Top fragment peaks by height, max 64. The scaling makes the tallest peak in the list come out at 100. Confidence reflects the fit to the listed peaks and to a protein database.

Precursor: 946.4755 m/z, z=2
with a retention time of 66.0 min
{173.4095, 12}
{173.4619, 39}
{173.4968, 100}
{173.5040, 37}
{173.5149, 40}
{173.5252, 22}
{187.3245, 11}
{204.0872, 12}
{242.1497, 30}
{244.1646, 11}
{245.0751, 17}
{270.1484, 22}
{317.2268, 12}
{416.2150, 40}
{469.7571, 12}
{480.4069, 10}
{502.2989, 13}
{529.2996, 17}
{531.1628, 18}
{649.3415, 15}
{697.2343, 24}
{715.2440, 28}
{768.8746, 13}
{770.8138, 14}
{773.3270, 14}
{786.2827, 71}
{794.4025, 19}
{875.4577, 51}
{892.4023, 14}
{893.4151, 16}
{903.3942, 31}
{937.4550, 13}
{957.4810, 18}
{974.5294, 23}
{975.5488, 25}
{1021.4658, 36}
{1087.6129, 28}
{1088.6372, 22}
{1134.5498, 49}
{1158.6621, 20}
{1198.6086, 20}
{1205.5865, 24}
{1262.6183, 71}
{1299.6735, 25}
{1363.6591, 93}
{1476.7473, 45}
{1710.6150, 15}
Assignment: SSIQITGALEDQM[Oxidation]NQLK
Confidence: 0.99
Other candidates: none
PTMs: oxidation on M13
Calculated mass: 1890.9357 Da
Bonds covered: 8 of 16
From protein: Actinin alpha 2 (ACTN2, A0A8D1QD64)
Residues: 663-679
Taxon: Sus scrofa
Precursor neutral mass: 1890.936 Da
Explained peaks: 1363.6591 y12, 1262.6183 y11, 1134.5498 y9, 1476.7473 y13, 416.2150 b4, 1021.4658 y8, 242.1497 int(GAL), 1205.5865 y10, 270.1484 b3-H2O, 1198.6086 y11-CH4SO, 529.2996 b5, 649.3415 y5, 502.2989 y4

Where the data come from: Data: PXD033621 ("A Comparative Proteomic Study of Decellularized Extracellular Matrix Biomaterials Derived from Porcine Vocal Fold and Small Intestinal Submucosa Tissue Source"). Taxonomy: Sus scrofa. Recorded for this sample: material: vocal fold; treatment: native (not decellularized). Proteolysis was carried out with trypsin. MS used: Orbitrap Fusion.